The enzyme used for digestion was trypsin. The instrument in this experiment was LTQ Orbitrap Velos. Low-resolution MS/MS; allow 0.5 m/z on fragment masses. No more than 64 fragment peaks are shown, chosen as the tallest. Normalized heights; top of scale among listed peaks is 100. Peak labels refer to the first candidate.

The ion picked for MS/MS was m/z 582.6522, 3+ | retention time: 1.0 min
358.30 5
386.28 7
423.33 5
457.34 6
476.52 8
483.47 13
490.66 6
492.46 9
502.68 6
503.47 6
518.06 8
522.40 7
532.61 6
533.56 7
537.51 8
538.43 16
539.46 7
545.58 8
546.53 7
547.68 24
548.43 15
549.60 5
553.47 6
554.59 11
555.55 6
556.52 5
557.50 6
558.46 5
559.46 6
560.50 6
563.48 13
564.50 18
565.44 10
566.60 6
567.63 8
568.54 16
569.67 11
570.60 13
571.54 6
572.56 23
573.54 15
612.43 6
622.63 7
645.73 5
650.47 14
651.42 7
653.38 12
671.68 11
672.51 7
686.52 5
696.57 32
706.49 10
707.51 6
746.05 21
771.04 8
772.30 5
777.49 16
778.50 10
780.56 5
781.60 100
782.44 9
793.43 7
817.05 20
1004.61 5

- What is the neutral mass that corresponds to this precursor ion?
  1744.935 Da = 3 × (m/z − 1.00728).

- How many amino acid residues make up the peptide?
  The peptide is 16 residues long.

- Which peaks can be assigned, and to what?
  653.38  y5
696.57  y12 2+
746.05  y13 2+
781.60  y14 2+
817.05  y15 2+
612.43  b6
780.56  b8
547.68  b11 2+
686.52  b13 2+
777.49  b15-H2O 2+
538.43  y4 or b11-H2O 2+

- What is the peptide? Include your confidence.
  1) IAAVTRPAEAIDYISR (confidence 0.99)

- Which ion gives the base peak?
  The ion y14 2+ gives the peak at m/z 781.60; it corresponds to the last 14 residues (AVTRPAEAIDYISR), charge 2+.

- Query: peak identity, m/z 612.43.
  m/z 612.43, ion b6, the first 6 residues (IAAVTR), charge 1+.